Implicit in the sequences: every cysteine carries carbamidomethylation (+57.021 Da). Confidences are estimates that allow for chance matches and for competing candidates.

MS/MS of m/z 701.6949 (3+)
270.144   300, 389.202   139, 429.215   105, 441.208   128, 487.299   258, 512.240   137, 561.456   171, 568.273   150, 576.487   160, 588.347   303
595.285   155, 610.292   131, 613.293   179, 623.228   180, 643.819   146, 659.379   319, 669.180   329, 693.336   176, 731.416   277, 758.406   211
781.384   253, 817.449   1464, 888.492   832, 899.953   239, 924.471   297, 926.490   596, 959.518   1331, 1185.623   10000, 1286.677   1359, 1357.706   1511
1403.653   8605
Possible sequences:
- STVTGSAAAATPEAASAATPSKR (90%)
Molecular formula: C86H147N27O34
Calculated mass: 2102.0604 Da
Bond coverage: 10 of 22
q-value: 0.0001
Measured neutral mass: 2102.063 Da
Order not fixed by the main ion series: S1-T4, G5-A9, P12-E13, S16-A17, P20-R23
Assignments: 270.144 -> b3-H2O, 389.202 -> b4, 487.299 -> y4, 588.347 -> y5, 659.379 -> y6, 817.449 -> y8, 888.492 -> y9, 899.953 -> y20-NH3++, 959.518 -> y10, 1185.623 -> y12, 1286.677 -> y13, 1357.706 -> y14

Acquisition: Species: Chlamydomonas reinhardtii. Protease: trypsin. Mass spectrometer: Q Exactive HF.